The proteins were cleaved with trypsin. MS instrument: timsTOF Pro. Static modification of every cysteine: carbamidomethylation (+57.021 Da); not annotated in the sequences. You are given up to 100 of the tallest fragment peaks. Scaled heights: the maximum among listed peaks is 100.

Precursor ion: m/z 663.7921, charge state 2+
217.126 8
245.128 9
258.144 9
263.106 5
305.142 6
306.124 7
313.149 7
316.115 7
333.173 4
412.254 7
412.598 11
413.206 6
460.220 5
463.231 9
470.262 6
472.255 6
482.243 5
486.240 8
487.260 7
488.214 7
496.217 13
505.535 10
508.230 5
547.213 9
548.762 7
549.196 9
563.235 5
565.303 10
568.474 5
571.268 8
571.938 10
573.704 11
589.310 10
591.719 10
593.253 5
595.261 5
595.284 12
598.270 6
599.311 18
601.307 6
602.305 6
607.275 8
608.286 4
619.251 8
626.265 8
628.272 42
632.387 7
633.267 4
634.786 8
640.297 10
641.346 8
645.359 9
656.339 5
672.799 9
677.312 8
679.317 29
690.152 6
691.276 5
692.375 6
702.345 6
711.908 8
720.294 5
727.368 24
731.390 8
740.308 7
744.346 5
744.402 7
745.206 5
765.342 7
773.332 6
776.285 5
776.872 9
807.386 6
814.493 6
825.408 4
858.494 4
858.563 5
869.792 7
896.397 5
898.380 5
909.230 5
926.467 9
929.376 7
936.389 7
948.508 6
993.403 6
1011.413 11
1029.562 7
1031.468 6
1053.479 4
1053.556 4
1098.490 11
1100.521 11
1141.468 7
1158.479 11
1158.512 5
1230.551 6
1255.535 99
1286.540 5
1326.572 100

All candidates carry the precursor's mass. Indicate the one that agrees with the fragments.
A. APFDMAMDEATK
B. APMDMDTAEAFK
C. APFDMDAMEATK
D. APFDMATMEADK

Option: D; peptide: APFDMATMEADK. The matched b and y ions number 7 for A, 4 for B, 6 for C and 9 for D.

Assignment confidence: 0.99
Marked peaks:
- internal-EAD, 316.115
- y3, 333.173
- y5, 593.253
- y11^2+, 628.272
- b6, 633.267
- y7, 765.342
- y8, 896.397
- y9-H2O, 993.403
- y9, 1011.413
- y10-NH3, 1141.468
- y10, 1158.479
- y11, 1255.535
- precursor, 1326.572